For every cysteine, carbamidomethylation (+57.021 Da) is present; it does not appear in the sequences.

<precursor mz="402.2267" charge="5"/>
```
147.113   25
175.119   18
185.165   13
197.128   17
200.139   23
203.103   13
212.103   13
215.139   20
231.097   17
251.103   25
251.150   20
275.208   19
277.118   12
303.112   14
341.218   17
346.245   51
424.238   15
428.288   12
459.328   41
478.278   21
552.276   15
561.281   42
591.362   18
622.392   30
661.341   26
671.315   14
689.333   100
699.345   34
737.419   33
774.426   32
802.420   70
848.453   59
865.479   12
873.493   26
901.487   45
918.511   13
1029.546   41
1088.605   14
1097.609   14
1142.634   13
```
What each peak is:
147.11 → y1
275.21 → y2
346.25 → y3
459.33 → y4
622.39 → y5
737.42 → y6
865.48 → y7
231.10 → b2
552.28 → b5
689.33 → b6
802.42 → b7
901.49 → b8
1029.55 → b9
1142.63 → b10
424.24 → b11 3+
848.45 → y7-NH3
1088.61 → y9-H2O
203.10 → a2
661.34 → a6
774.43 → a7
873.49 → a8
200.14 → internal AK
251.15 → internal IH
341.22 → internal LVQ
478.28 → internal HLVQ
Likeliest peptide: TEIHAHLVQLQDYLAKK, probability 0.99
Chemical formula: C91H147N25O26
Backbone bonds with an ion: 13 of 16
Source protein: Uncharacterized protein (NEMVEDRAFT_v1g248130, A7SYQ0)
Protein positions: 151-167
Protein's organism: Nematostella vectensis

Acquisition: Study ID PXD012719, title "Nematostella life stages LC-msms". Source species: Nematostella vectensis. Protein digestion was performed with trypsin. Acquisition was done on Q Exactive. Charge deconvolution was applied to those fragments whose charge was readable.